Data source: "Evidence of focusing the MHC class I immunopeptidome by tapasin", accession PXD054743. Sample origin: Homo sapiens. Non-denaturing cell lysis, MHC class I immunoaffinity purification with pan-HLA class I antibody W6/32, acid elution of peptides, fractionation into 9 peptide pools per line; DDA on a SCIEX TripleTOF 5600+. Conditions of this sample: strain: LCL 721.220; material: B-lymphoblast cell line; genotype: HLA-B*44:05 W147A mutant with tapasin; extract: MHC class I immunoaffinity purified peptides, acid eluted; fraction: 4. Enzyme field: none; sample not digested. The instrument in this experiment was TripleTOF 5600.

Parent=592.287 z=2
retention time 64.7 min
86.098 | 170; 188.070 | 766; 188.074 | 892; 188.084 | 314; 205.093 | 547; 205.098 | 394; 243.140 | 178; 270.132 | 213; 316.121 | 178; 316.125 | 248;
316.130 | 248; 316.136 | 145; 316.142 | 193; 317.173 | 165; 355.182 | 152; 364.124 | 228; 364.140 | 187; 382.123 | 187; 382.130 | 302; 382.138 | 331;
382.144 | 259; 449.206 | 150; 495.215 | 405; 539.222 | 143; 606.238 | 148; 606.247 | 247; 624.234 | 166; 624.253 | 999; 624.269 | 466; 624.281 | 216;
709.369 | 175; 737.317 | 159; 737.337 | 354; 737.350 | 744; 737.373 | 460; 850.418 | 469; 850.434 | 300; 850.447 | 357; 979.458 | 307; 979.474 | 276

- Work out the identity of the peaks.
  86.098 L/I immonium
205.098 y1
316.130 y2-H2O
364.124 b3-H2O
382.138 b3
495.215 DHLE internal
606.247 b5-H2O
624.269 b5
737.350 b6
850.434 b7
979.474 b8

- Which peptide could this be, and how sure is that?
  EDHLEILEW - 99%